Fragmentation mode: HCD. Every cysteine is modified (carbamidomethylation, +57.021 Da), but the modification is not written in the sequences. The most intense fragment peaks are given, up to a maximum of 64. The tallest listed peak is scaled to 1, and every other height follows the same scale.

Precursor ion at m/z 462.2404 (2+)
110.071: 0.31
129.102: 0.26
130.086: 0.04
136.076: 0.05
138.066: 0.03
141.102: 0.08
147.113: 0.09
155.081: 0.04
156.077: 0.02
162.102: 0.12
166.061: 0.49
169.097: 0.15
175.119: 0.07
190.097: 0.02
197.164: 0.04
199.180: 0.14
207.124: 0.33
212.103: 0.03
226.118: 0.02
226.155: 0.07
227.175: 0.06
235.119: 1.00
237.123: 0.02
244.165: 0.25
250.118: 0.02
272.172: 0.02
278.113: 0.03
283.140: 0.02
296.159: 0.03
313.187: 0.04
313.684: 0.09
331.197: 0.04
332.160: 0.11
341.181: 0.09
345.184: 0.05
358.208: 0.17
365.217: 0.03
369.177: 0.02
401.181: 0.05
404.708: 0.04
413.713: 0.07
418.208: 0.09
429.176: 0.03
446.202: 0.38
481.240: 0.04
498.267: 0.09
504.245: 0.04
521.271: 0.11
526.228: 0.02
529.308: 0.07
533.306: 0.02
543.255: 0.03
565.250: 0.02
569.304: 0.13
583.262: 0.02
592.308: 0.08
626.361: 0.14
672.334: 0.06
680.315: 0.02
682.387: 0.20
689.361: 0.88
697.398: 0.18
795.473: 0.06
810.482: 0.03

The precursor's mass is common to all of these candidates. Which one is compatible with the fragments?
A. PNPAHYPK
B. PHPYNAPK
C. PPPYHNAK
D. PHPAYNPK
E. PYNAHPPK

Option D. Looking at matched b and y ions, we get 5 for A, 8 for B, 2 for C, 10 for D and 6 for E.

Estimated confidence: 99%
Peaks accounted for: 147.11: y(1) | 244.17: y(2) | 358.21: y(3) | 521.27: y(4) | 592.31: y(5) | 689.36: y(6) | 345.18: y(6)^2 | 413.71: y(7)^2 | 235.12: b(2) | 680.32: b(6) | 129.10: y(1)-H2O | 130.09: y(1)-NH3 | 226.16: y(2)-H2O | 341.18: y(3)-NH3 | 504.25: y(4)-NH3 | 672.33: y(6)-NH3 | 207.12: a(2) | 141.10: internal PA-CO | 169.10: internal PA | 212.10: internal NP | 250.12: internal YN-CO | 278.11: internal YN | 332.16: internal PAY | 446.20: internal PAYN | 543.26: internal PAYNP | 110.07: immonium H | 136.08: immonium Y